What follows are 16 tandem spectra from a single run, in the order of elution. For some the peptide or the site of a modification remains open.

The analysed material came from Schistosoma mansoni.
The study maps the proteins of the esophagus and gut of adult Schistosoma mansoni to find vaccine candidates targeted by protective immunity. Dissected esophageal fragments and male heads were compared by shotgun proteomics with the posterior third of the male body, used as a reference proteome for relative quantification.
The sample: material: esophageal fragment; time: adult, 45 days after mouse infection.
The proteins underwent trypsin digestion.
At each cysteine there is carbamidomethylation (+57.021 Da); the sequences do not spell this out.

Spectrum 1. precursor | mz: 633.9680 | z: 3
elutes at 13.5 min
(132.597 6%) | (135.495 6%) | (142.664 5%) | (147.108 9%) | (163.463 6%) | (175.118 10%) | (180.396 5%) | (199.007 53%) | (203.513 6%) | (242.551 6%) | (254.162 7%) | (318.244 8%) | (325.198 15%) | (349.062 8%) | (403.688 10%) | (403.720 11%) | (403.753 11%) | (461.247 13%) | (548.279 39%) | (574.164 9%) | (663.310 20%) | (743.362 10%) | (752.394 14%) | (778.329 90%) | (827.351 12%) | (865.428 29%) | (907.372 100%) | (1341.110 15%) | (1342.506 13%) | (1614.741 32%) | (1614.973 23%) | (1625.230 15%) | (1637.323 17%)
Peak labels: {"175.118": "y1", "254.162": "internal PR", "325.198": "b3", "461.247": "y4", "548.279": "y5", "663.310": "y6", "778.329": "y7", "865.428": "b8", "907.372": "y8"}
Ranked matches:
  APRPQSNNKEDDSSAQR (confidence 0.99)
Theoretical neutral mass: 1898.8831 Da
Share of listed intensity explained: 51%
Order taken from the database: A1-R3, P4-N8, S14-Q16

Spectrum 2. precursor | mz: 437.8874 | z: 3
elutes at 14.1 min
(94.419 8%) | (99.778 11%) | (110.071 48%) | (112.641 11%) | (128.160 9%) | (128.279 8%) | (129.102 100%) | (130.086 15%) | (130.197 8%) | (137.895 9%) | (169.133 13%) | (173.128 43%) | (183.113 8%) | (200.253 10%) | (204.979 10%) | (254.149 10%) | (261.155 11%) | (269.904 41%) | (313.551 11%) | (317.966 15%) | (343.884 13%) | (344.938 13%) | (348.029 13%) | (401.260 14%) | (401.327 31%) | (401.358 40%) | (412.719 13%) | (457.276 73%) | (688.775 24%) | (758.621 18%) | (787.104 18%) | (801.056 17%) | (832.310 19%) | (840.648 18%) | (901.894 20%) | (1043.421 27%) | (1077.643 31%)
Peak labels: {"110.071": "Imm-H", "129.102": "y1-H2O", "130.086": "y1-NH3", "261.155": "y3", "457.276": "y5"}
Ranked matches:
  KTVCNDHPVGGK (confidence 0.60)

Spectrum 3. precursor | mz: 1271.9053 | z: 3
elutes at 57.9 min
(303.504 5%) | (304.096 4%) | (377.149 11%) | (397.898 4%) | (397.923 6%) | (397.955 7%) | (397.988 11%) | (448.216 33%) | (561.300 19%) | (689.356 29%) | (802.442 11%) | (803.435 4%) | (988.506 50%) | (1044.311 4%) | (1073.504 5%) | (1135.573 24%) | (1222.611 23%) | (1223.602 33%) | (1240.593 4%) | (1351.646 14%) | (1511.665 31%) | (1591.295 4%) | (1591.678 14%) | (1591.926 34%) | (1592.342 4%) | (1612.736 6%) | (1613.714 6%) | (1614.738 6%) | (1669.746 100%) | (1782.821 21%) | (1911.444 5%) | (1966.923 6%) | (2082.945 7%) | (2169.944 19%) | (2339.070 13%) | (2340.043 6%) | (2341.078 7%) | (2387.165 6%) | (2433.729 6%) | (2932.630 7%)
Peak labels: {"377.149": "b3", "448.216": "y4", "561.300": "y5", "689.356": "y6", "802.442": "y7", "988.506": "y9", "1135.573": "y10", "1222.611": "y11", "1351.646": "y12", "1511.665": "y13", "1612.736": "y14", "1669.746": "y15", "1782.821": "y16", "2082.945": "y19", "2169.944": "y20"}
Ranked matches:
  TQM(ox)ACGGSVQTTVHGLSDNALGTCESFGEIQIGSER (confidence 0.90)
Theoretical neutral mass: 3812.7040 Da
Share of listed intensity explained: 65%
Order taken from the database: T1-M3, A4-L16, D18-A20, G28-E29, G33-R36

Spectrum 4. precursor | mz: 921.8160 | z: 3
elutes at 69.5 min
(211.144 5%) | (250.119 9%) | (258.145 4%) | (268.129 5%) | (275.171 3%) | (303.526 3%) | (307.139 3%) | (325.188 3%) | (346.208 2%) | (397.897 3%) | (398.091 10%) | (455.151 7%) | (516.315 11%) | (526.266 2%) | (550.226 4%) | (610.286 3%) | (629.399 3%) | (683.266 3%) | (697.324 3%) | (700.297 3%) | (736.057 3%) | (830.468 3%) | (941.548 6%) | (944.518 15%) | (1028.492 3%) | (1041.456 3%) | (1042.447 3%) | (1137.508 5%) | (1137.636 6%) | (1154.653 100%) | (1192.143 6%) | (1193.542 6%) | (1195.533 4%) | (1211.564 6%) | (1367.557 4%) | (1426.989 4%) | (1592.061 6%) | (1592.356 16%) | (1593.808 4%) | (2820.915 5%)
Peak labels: {"211.144": "internal LP", "258.145": "y2-NH3", "275.171": "y2", "325.188": "internal PIN", "346.208": "y3", "455.151": "b5-NH3", "516.315": "y5", "629.399": "y6", "683.266": "b7-NH3", "700.297": "b7", "830.468": "y8", "944.518": "y9", "1041.456": "b11", "1137.508": "b12-NH3", "1137.636": "y11-NH3", "1154.653": "y11", "1193.542": "b13-H2O", "1211.564": "b13"}
Ranked matches:
  QGNDGLDGLGNLGPSTLPINSNLGLAQK (confidence 0.90)
Theoretical neutral mass: 2762.4199 Da
Share of listed intensity explained: 64%
Order taken from the database: Q1-D7, G8-N11, L12-G13, P14-L17, P18-I19, S21-N22, G24-L25, Q27-K28

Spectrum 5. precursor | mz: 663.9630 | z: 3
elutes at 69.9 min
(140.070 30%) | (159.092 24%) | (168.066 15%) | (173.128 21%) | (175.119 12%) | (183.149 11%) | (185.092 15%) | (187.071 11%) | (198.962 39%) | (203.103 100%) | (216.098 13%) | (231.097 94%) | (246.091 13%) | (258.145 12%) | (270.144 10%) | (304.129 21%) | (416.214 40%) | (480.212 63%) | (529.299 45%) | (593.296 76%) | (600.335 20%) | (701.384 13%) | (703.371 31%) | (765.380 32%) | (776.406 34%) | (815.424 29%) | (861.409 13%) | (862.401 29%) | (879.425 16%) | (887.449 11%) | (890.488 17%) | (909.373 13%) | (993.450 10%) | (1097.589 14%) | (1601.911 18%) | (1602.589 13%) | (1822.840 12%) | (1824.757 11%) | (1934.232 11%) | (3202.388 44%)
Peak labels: {"187.071": "internal DA", "203.103": "a2", "216.098": "internal NT", "231.097": "b2", "246.091": "internal MN", "258.145": "y2-H2O", "416.214": "y4-CH4SO", "480.212": "y4", "529.299": "y5-CH4SO", "593.296": "y5", "600.335": "y6-CH4SO", "701.384": "y7-CH4SO", "765.380": "y7", "815.424": "y8-CH4SO", "861.409": "y8-H2O", "862.401": "y8-NH3", "879.425": "y8"}
Ranked matches:
  TEFSSLEDAMNTALGM(ox)EK (confidence 0.90)
Theoretical neutral mass: 1988.8707 Da
Share of listed intensity explained: 59%
Order taken from the database: T1-E2, F3-M10, T12-A13, G15-K18

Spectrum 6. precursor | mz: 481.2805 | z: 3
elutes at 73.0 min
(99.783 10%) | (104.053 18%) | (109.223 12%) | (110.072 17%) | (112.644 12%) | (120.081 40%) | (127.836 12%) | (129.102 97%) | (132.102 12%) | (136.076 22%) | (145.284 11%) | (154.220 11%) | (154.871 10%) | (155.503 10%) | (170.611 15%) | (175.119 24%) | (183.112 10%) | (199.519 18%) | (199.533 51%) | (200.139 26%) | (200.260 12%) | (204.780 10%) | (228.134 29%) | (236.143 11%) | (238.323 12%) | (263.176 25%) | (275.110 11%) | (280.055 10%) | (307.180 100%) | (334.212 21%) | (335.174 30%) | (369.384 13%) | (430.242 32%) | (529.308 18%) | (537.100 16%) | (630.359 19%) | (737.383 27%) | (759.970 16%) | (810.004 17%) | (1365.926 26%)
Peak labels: {"104.053": "Imm-M", "175.119": "y1", "200.139": "a2", "228.134": "b2", "430.242": "y4", "529.308": "y5", "630.359": "y6"}
Ranked matches:
  NLINLMLTVSPAR (confidence 0.90)
Theoretical neutral mass: 1440.8123 Da
Share of listed intensity explained: 19%
Order taken from the database: N1-L2, I3-L7, S10-A12

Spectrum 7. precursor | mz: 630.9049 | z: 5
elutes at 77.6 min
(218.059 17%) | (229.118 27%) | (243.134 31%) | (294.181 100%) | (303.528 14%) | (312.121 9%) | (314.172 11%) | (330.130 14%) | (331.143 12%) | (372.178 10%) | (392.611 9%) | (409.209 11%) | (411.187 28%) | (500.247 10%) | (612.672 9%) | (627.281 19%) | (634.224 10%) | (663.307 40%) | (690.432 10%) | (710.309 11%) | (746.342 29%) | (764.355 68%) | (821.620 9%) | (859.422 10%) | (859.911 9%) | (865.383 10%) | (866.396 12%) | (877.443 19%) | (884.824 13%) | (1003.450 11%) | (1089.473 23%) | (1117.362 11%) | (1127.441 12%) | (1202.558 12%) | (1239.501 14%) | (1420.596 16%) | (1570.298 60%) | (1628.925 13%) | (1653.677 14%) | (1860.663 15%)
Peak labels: {"218.059": "internal GC", "229.118": "internal VE", "243.134": "internal LE", "294.181": "y2", "312.121": "internal EEA-H2O", "314.172": "internal ELA", "330.130": "internal EEA", "331.143": "internal IGC", "372.178": "internal LEE", "409.209": "y3", "500.247": "b4", "627.281": "y5", "663.307": "b5", "710.309": "y12^2", "746.342": "b6-H2O", "764.355": "b6", "859.422": "b7-H2O", "865.383": "y7", "877.443": "b7", "1089.473": "y9", "1202.558": "y10"}
Ranked matches:
  KQENYTLEEAVELAIGCLSHTHSMDFK (confidence 0.90)
Theoretical neutral mass: 3149.4798 Da
Share of listed intensity explained: 63%
Order taken from the database: K1-N4, E8-I15, G16-C17, S19-H20, T21-H22, S23-M24, F26-K27

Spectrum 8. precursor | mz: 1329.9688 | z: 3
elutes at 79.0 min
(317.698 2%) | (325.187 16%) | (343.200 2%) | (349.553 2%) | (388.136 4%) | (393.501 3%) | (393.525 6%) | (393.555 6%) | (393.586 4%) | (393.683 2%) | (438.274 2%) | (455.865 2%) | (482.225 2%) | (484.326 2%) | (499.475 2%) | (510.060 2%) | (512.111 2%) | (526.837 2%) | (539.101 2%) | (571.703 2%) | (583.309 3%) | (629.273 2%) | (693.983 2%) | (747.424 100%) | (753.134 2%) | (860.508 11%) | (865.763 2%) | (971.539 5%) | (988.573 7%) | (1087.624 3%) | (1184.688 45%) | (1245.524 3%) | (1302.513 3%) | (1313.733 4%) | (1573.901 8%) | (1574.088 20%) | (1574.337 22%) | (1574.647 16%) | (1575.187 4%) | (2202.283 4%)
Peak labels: {"325.187": "internal PVQ", "388.136": "internal EEE", "438.274": "internal PVQI", "482.225": "b5-H2O", "629.273": "b6", "747.424": "y7", "860.508": "y8", "971.539": "y9-NH3", "988.573": "y9", "1087.624": "y10", "1184.688": "y11", "1313.733": "y12"}
Ranked matches:
  EAGIEEEEEEVIEKEIMNLDTEDEPVQIPSTTTLK (confidence 0.60)

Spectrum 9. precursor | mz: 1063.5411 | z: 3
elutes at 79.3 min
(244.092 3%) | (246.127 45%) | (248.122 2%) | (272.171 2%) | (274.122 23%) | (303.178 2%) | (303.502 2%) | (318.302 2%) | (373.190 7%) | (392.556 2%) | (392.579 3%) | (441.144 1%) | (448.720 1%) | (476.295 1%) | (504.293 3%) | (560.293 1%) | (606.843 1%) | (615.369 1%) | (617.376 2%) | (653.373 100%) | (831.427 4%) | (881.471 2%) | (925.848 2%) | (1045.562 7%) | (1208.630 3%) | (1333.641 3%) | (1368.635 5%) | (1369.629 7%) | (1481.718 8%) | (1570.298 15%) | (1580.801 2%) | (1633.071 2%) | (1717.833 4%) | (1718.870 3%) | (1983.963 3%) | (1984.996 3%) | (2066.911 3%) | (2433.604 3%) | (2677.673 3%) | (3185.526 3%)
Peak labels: {"244.092": "internal NE", "246.127": "a2", "272.171": "y2", "274.122": "b2", "373.190": "b3", "504.293": "internal PGLHV", "617.376": "internal PGLHVI", "653.373": "y6", "881.471": "y8", "1368.635": "y13", "1369.629": "y13 isotope", "1481.718": "y14", "1580.801": "y15", "1717.833": "y16", "1984.996": "y19"}
Ranked matches:
  CIVQSLNEIFPGLHVIGEEGDLDPGNLPR (confidence 0.90)
Theoretical neutral mass: 3187.5972 Da
Share of listed intensity explained: 75%
Order taken from the database: C1-I2, Q4-F10, P11-L13, G17-D21, L22-D23, P24-L27, P28-R29

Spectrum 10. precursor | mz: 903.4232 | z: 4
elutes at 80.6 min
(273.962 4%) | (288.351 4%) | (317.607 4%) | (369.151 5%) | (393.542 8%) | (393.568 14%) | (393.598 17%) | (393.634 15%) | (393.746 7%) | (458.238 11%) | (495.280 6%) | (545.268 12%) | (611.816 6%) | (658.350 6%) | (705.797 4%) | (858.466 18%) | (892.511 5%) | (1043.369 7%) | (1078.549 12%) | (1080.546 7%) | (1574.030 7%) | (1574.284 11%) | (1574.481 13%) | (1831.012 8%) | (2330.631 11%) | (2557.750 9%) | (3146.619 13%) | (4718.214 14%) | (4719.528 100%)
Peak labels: {"458.238": "y4", "545.268": "y5", "658.350": "y6", "858.466": "y8", "1078.549": "y10"}
Ranked matches:
  NLNELGM(ox)ELLHEAAFGTSDSGCGLGYSLISPADR (confidence 0.60)

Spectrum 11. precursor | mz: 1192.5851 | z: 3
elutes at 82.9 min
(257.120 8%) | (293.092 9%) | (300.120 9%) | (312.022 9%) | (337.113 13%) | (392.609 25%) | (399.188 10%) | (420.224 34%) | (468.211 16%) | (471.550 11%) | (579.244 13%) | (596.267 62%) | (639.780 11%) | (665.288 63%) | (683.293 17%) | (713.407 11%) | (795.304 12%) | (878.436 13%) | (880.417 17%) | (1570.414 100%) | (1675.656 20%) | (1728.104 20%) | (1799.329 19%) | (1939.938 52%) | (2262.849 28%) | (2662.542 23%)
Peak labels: {"300.120": "internal PSD", "399.188": "internal PSDV", "420.224": "y3", "468.211": "b4", "579.244": "b5-NH3", "596.267": "b5", "665.288": "b6-H2O", "683.293": "b6", "1939.938": "y16"}
Ranked matches:
  (pyro)-QLENQSITELPSDVVFECELSRPGMTLVWSK (confidence 0.60)

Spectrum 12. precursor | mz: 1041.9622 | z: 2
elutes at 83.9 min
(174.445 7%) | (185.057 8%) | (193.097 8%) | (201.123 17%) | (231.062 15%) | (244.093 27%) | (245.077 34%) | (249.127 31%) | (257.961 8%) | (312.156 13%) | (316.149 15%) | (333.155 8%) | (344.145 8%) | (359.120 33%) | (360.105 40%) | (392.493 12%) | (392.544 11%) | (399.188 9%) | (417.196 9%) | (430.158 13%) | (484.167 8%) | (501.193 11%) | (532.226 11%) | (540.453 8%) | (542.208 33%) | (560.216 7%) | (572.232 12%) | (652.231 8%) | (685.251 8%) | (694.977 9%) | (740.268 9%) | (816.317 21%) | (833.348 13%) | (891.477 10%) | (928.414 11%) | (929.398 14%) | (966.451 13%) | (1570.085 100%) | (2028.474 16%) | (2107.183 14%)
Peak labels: {"244.093": "b2", "249.127": "y2", "316.149": "internal SLD", "333.155": "internal ANF", "344.145": "internal LDD", "359.120": "b3", "360.105": "internal DDE", "417.196": "internal LSES", "430.158": "b4", "484.167": "b5-NH3", "501.193": "b5", "572.232": "b6", "816.317": "b8-NH3", "833.348": "b8", "928.414": "b9-H2O", "929.398": "b9-NH3"}
Ranked matches:
  NEDAAANFLLSESLDDEMV (confidence 0.90)
Theoretical neutral mass: 2081.9099 Da
Share of listed intensity explained: 41%
Order taken from the database: N1-E2, N7-F8, L9-E17, M18-V19

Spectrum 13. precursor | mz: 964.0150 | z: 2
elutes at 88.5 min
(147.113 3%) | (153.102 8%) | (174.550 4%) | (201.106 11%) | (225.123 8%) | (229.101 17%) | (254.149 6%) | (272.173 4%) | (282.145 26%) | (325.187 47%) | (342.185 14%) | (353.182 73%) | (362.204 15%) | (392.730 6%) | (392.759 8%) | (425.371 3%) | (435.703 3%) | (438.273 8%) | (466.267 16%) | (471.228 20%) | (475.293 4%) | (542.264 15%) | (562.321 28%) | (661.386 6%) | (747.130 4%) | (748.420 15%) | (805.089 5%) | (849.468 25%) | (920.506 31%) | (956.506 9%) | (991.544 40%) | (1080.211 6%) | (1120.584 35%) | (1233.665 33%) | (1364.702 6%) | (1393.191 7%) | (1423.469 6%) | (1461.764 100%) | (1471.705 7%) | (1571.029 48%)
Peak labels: {"147.113": "y1", "201.106": "internal PM-CO", "225.123": "b2", "229.101": "internal PM", "254.149": "a3", "282.145": "b3", "325.187": "a4", "342.185": "internal LPM", "353.182": "b4", "362.204": "y3", "438.273": "a5", "466.267": "b5", "471.228": "internal PMLE", "542.264": "internal PMLEA", "562.321": "y5", "661.386": "y6", "748.420": "y7", "849.468": "y8", "920.506": "y9", "991.544": "y10", "1120.584": "y11", "1233.665": "y12", "1364.702": "y13", "1461.764": "y14"}
Ranked matches:
  (pyro)-QLGALPMLEAATSVSLSQK (confidence 0.99)
Theoretical neutral mass: 1926.0132 Da
Share of listed intensity explained: 82%
Order taken from the database: Q1-L2, S15-L16, S17-Q18

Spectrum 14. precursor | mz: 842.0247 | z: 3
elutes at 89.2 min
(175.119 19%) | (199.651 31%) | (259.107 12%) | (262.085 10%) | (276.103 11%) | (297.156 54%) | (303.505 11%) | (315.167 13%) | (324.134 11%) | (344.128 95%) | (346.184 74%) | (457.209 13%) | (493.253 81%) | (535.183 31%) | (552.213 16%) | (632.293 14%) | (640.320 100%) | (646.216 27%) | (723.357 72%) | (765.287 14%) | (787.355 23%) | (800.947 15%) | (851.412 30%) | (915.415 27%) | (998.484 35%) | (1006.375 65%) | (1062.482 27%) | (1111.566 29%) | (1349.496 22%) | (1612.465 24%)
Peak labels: {"175.119": "y1", "262.085": "internal GGM(ox)", "276.103": "internal QM(ox)", "344.128": "internal DPM", "346.184": "y4", "457.209": "internal PMDI", "493.253": "y5", "640.320": "y6", "723.357": "y7-CH4SO", "787.355": "y7", "851.412": "y8-CH4SO", "915.415": "y8", "998.484": "y9-CH4SO", "1006.375": "b11", "1062.482": "y9", "1111.566": "y10-CH4SO", "1349.496": "b14"}
Ranked matches:
  EGGVESGGM(ox)ADPMDIFQM(ox)FFGGGR (confidence 0.80)
  EGGVESGGMADPM(ox)DIFQM(ox)FFGGGR (confidence 0.10)
The doubt is over which residue is modified.

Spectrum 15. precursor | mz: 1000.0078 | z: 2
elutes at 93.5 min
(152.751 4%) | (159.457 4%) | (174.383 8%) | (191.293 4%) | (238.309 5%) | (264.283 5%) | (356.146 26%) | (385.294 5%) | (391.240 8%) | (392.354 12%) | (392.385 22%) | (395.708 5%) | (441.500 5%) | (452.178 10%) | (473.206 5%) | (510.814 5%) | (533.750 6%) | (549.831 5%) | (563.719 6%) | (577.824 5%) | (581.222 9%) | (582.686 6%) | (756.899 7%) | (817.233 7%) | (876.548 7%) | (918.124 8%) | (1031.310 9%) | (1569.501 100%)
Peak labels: {"391.240": "y3", "452.178": "b4", "581.222": "b5"}
Ranked matches:
  (pyro)-QNPEEIQDLTASISVMLK (confidence 0.60)

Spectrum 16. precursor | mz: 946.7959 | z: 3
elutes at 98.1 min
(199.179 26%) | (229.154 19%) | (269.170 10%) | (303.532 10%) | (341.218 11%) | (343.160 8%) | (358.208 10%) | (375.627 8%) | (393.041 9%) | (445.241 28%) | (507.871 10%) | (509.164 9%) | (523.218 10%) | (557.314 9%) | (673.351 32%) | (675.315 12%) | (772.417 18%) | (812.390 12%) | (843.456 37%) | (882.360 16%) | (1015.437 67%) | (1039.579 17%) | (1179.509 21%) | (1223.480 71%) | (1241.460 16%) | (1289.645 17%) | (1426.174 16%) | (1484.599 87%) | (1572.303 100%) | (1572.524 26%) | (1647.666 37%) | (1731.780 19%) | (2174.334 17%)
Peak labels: {"199.179": "a2", "341.218": "b3", "343.160": "internal NLD", "358.208": "y4", "445.241": "y5", "673.351": "y7", "772.417": "y8", "843.456": "y9", "1039.579": "y11-CH4SO", "1289.645": "y13"}
Ranked matches:
  LINLDADMFSQMAVDALM(ox)AVEVSGGPK (confidence 0.85)
Theoretical neutral mass: 2837.3649 Da
Share of listed intensity explained: 25%
Order taken from the database: L1-N3, L4-V14, D15-M18, E21-V22, G24-K27